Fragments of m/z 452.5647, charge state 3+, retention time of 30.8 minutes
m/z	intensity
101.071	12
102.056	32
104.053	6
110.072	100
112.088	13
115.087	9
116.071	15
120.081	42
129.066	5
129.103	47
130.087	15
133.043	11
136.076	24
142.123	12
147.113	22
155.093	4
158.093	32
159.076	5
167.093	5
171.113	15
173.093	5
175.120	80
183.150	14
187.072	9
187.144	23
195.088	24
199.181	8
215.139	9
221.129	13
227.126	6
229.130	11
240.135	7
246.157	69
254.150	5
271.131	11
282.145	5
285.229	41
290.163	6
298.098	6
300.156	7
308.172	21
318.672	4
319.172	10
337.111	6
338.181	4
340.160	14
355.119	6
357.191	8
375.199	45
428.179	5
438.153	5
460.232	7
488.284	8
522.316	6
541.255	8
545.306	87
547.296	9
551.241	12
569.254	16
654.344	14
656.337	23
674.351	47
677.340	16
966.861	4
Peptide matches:
* LGHC[+57.0215]TIEGIEAR [near certain]
Calculated mass: 1354.6663 Da
Precursor error: +4.4 ppm
Explained intensity: 64%
Protein match: YqeB family selenium-dependent molybdenum hydroxylase system protein (HMPREF9195_00948, A0AA87NR25)
Measured neutral mass: 1354.672 Da
Residues whose order the peaks leave open: L1-G2, C4-T5
Fragment assignments: imm E = 102.056, imm H = 110.072, imm R-NH3 = 112.088, imm C(cam) = 133.043, y1-NH3 = 158.093, int(EG-CO) = 159.076, int(GH-CO) = 167.093, b2 = 171.113, y1 = 175.120, int(EG) = 187.072, int(TI-CO) = 187.144, int(GH) = 195.088, int(TI) = 215.139, y2-NH3 = 229.130, y2 = 246.157, int(IEG-H2O) = 282.145, b3-H2O = 290.163, int(HC[+57.0215]) = 298.098, int(IEG) = 300.156, b3 = 308.172, int(GHC[+57.0215]) = 355.119, y3-H2O = 357.191, y3 = 375.199, y4 = 488.284, a5 = 541.255, y5 = 545.306, b5-H2O = 551.241, b5 = 569.254, y6-H2O = 656.337, y6 = 674.351

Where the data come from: Conditions of this sample: material: cell pellet. Peptides were generated by digestion with trypsin. Which instrument? Q Exactive.